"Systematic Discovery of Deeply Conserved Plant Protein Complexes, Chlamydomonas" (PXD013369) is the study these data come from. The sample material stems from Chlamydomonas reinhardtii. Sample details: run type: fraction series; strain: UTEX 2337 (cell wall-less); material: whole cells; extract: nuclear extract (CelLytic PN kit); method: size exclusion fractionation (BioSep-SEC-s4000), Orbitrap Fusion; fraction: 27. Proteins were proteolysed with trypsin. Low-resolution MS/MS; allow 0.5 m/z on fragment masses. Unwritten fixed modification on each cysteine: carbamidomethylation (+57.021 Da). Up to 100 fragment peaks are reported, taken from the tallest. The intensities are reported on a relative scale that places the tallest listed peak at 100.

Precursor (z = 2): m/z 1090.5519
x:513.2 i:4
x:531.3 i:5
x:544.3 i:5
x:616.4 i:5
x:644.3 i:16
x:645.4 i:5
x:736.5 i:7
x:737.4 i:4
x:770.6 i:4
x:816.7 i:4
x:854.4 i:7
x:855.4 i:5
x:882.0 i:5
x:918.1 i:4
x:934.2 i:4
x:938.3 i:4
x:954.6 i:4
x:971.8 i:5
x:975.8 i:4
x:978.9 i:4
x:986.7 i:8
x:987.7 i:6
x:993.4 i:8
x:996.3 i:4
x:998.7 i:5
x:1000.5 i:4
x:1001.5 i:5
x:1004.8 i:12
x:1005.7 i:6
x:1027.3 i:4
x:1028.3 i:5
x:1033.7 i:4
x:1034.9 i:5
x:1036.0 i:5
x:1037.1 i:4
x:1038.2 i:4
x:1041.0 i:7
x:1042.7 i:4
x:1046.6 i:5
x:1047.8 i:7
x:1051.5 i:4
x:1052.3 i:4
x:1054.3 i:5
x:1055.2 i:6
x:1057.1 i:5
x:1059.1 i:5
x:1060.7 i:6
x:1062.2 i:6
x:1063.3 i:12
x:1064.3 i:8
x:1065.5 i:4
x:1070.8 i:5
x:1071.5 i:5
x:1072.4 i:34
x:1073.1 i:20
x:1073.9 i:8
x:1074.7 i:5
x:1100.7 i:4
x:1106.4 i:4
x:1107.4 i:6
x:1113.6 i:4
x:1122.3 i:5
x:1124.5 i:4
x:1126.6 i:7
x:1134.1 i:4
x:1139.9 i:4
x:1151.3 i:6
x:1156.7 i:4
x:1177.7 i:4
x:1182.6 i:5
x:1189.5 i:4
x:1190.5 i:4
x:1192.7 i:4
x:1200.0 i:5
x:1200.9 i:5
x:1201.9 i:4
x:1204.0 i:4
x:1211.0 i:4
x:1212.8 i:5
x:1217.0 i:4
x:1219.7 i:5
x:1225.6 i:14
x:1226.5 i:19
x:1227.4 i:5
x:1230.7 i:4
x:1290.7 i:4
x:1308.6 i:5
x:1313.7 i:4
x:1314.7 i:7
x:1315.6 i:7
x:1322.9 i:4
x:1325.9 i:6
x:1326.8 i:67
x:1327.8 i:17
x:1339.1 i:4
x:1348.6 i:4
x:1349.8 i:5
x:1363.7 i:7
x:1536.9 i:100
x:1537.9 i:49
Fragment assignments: b5+ 531.3, a6+ 616.4, b6+ 644.3, b6+ isotope 645.4, y9+ 1100.7, y11+ 1326.8, y11+ isotope 1327.8, y13+ 1536.9, y13+ isotope 1537.9
Match: AIECGIPLPEIQSYIDSFK
P(correct): 90%
PTMs: only the fixed ones; Elemental formula: C99H154N22O31S; Matched intensity: 34%; Protein: aspartate--tRNA ligase (CHLRE_06g279150v5, A8J1X8); Protein positions: 486-504; Order not shown by the fragments: A1-G5, P7-L8, P9-E10, I11-K19